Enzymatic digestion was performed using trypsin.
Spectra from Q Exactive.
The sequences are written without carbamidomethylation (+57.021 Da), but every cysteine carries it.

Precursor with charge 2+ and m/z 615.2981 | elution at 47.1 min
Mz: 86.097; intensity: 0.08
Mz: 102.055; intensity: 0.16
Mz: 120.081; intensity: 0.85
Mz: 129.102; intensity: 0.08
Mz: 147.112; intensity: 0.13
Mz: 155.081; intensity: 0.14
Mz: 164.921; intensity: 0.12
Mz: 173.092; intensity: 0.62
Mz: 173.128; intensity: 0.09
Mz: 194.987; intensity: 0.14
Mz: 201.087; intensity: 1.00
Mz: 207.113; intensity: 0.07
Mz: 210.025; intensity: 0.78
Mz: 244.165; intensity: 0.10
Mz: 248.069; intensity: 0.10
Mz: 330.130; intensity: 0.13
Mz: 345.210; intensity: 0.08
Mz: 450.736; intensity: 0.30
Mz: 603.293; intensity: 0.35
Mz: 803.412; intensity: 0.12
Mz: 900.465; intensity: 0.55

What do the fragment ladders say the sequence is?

Charge 2+ and m/z 615.2981 put the neutral mass of the precursor at 1228.582 Da.

From a start of water plus a proton (19.018), the y ions read from the C-terminal end:
y1 147.112: +128.094 = K
y2 244.165: +97.053 = P
y3 345.210: +101.045 = T
y5 603.293: +258.083 = maybe E + E
y7 803.412: +200.119 = maybe L/I + S, or T + V; order not shown
y8 900.465: +97.053 = P
From the final y ion to the whole peptide (MH+): 329.12 = unidentified residues

b series read N-terminus first; origin at a proton (1.007):
b2 201.087: +200.080 = maybe A + E; order not shown
b3 330.130: +129.043 = E

Reading, N- to C-terminus: <gap 200.080>EP<gap 200.119><gap 258.083>TPK (unresolved stretches are given as masses).

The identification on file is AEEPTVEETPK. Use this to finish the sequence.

200.080 Da is AE, whose residues add up to 200.080.
200.119 Da is TV, whose residues add up to 200.116.
258.083 Da is EE, whose residues add up to 258.085.
Its calculated mass is 1228.582 Da, and the precursor gives 1228.582.

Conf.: 99%
Peak annotations: {"147.112": "y1", "244.165": "y2", "345.210": "y3", "603.293": "y5", "803.412": "y7", "900.465": "y8", "450.736": "y8++", "201.087": "b2", "330.130": "b3", "129.102": "y1-H2O", "173.092": "a2", "102.055": "Imm-E"}